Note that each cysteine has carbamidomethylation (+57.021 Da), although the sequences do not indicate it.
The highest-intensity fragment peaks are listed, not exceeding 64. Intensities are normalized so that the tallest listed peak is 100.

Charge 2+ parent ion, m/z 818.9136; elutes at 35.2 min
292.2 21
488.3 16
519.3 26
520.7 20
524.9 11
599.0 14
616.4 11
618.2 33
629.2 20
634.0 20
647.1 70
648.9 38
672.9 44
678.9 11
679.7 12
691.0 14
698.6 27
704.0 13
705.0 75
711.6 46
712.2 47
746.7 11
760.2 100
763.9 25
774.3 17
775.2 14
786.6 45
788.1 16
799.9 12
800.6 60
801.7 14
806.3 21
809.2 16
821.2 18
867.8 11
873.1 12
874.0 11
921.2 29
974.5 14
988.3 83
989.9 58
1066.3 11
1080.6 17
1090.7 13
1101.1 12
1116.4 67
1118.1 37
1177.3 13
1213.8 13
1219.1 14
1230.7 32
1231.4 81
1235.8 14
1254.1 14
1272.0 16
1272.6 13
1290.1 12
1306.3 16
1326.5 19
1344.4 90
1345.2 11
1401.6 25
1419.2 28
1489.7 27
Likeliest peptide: YEIDQDLLQTAEAK
Assignment confidence: near certain, 99%
Formula: C71H113N17O27
Calculated monoisotopic mass: 1635.7992 Da
Precursor error: +8.2 ppm
Matched intensity: 40%
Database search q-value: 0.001
Source protein: BREX system P-loop protein BrxC (C8U37_11465, A0A2T5IHR1)
Protein positions: 990-1003
Species: Trichococcus patagoniensis
Assigned peaks: 647.1 (y6) | 648.9 (b5) | 672.9 (y12++) | 760.2 (y7) | 763.9 (b6) | 873.1 (y8) | 988.3 (y9) | 1116.4 (y10) | 1118.1 (b9) | 1231.4 (y11) | 1326.5 (y12-H2O) | 1344.4 (y12) | 1345.2 (y12 isotope) | 1419.2 (b12)

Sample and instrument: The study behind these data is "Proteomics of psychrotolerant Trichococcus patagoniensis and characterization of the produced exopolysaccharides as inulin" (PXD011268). In terms of species, the sample is from Trichococcus patagoniensis. Sample conditions: strain: DSM 18806T; material: cells; treatment: growth at 0 °C; extract: French press lysate, in-gel tryptic digest; fraction: gel slice a. Digest: trypsin. The measurements used LTQ Orbitrap as the mass spectrometer and CID for fragmentation. Fragment tolerance: 0.5 m/z.